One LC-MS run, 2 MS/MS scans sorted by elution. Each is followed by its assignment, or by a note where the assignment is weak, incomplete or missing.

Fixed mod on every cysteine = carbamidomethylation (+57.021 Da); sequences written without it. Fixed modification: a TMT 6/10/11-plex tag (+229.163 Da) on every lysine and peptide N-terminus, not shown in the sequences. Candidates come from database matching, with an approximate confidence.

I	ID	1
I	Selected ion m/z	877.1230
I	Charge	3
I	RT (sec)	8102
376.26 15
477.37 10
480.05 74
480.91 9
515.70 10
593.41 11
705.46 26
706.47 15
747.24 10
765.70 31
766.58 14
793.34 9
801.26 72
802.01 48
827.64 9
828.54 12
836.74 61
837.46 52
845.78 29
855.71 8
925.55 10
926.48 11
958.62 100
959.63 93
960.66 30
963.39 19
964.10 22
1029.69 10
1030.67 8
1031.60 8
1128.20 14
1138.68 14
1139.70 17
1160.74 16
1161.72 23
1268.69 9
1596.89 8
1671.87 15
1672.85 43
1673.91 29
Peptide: QAGGPGEVNVEM[+15.9949]DAAPGVDLTK
Match confidence: likely
Next best: QAGGP[+15.9949]GEVNVEMDAAPGVDLTK (unlikely)
Peak assignments, taking the likeliest candidate:
y1 376.26
y2 477.37
y7²⁺ 480.05
y4 705.46
y4 13C 706.47
b13²⁺ 765.70
b14²⁺ 801.26
b15-H2O²⁺ 827.64
b15²⁺ 836.74
b8 925.55
y7 958.62
b18²⁺ 963.39
y8 1029.69
y8 13C 1030.67
b10 1138.68
b15 1671.87

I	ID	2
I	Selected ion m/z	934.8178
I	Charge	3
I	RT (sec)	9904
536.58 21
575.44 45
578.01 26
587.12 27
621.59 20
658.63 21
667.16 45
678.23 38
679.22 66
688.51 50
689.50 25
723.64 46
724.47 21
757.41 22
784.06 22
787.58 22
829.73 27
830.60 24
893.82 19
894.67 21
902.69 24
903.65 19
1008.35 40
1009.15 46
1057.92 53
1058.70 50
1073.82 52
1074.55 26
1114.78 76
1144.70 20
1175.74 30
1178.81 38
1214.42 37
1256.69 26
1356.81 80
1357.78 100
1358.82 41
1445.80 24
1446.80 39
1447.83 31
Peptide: N[+0.9840]YLHQWTCLPDQNDVIQAK
Match confidence: possible
Next best: NYLHQ[+0.9840]WTCLPDQNDVIQAK (unlikely)
Peak assignments, taking the likeliest candidate:
y3 575.44
b3 or y9-H2O²⁺ 621.59
y10²⁺ 679.22
y4 688.51
y4 13C 689.50
y5 787.58
b11²⁺ 829.73
b12²⁺ 893.82
y6 902.69
b14²⁺ 1008.35
b15²⁺ 1057.92
b16²⁺ 1114.78
y8 1144.70
b17²⁺ 1178.81
b18²⁺ 1214.42
y10 1356.81
b9 1446.80
b9 13C 1447.83

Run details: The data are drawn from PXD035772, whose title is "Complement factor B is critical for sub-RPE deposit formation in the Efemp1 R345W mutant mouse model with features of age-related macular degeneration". Species of origin: Mus musculus. The sample was digested using trypsin. Measured on Orbitrap Fusion Lumos (CID). Low-resolution MS/MS; allow 0.5 m/z on fragment masses.